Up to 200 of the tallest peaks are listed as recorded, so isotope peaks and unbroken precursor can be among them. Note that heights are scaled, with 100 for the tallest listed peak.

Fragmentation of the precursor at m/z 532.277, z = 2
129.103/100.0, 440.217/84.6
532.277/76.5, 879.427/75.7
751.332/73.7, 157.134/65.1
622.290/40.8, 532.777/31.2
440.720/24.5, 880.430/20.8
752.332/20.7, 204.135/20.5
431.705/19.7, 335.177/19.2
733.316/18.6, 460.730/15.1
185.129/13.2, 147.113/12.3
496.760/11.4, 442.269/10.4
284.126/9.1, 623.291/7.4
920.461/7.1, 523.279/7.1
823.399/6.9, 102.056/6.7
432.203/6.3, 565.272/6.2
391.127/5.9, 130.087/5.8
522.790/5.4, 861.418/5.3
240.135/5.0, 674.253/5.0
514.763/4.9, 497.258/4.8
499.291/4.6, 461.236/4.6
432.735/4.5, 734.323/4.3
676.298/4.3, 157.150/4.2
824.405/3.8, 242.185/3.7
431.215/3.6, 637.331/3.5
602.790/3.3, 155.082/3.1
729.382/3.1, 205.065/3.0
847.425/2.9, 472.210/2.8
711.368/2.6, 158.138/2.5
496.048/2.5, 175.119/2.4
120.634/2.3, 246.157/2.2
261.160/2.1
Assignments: imm E (102.056) | y1-H2O (129.103) | y1-NH3 (130.087) | y1 (147.113) | a2 (157.134) | a2 iso1 (158.138) | b2 (185.129) | y2 (204.135) | internal-IK (242.185) | y3 (335.177) | y8-H2O 2+ (431.215) | y8-NH3 2+ (431.705) | y8-NH3 2+ iso1 (432.203) | y8 2+ (440.217) | y8 2+ iso1 (440.720) | b4 (442.269) | y9 2+ (496.760) | y9 2+ iso1 (497.258) | b5 (499.291) | precursor-H2O 2+ (523.279) | precursor 2+ (532.277) | precursor 2+ iso1 (532.777) | y5 (565.272) | y6 (622.290) | y6 iso1 (623.291) | b7-H2O (711.368) | b7 (729.382) | y7-H2O (733.316) | y7-H2O iso1 (734.323) | y7 (751.332) | y7 iso1 (752.332) | y8-H2O (861.418) | y8 (879.427) | y8 iso1 (880.430)
ID: AIKEGTEMGK (99%)
Modified residues: none
Elemental formula: C44H78N12O16S
Calculated mass: 1062.5379 Da
Backbone bonds with an ion: 8 of 9
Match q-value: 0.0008
Measured neutral mass: 1062.539 Da
Termini: one end was not made by the enzyme
Order taken from the database: T6-E7

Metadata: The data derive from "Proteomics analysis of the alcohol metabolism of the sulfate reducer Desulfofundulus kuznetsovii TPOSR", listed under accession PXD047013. This sample is of Desulfofundulus sp. TPOSR origin. The sample: strain: TPOSR (DSM 110707); genome: GCF_011393055.1; material: cells; treatment: lactate (20 mM) as electron donor; time: mid-exponential phase. enzyme=trypsin. Recorded with HCD fragmentation (instrument: Orbitrap Exploris 480).